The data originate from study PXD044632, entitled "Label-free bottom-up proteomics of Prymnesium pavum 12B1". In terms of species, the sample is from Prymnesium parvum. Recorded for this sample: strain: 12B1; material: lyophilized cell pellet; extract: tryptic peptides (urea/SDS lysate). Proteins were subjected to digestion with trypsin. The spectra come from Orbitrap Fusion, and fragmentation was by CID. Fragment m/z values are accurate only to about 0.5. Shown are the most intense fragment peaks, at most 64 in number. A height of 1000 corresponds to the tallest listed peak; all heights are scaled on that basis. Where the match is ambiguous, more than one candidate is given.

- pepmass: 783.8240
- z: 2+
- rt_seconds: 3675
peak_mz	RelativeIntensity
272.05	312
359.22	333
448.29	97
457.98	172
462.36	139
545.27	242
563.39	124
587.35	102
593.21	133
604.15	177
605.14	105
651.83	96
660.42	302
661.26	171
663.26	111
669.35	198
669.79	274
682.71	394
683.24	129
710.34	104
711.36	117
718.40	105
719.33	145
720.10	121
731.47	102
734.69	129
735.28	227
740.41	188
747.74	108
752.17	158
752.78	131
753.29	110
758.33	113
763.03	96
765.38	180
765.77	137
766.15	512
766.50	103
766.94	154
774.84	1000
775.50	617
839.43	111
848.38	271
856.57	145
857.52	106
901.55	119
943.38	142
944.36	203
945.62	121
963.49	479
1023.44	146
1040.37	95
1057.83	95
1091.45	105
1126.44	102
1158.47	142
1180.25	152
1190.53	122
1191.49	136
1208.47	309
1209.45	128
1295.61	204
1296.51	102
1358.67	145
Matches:
* TTSDAQDGMDWSPR: very high
Chemical formula: C63H95N19O26S
Monoisotopic mass: 1565.6416 Da
Mass error: -5.2 ppm
Cleavages seen: 8 of 13
Order taken from the database: S3-A5, G8-M9, P13-R14
Fragment matches: prec-18^2 (774.84), y8 (963.49), y12^2 (682.71), y3 (359.22), y2 (272.05), b11 (1208.47), y5 (660.42), y7 (848.38), y4 (545.27), b12 (1295.61), b6 (604.15), y5 iso1 (661.26), b7 (719.33), b11-17 (1191.49), b11 iso1 (1209.45), b11-18 (1190.53), b8-18 (758.33), y9 (1091.45), b12 iso1 (1296.51), b6-17 (587.35), a5 (448.29)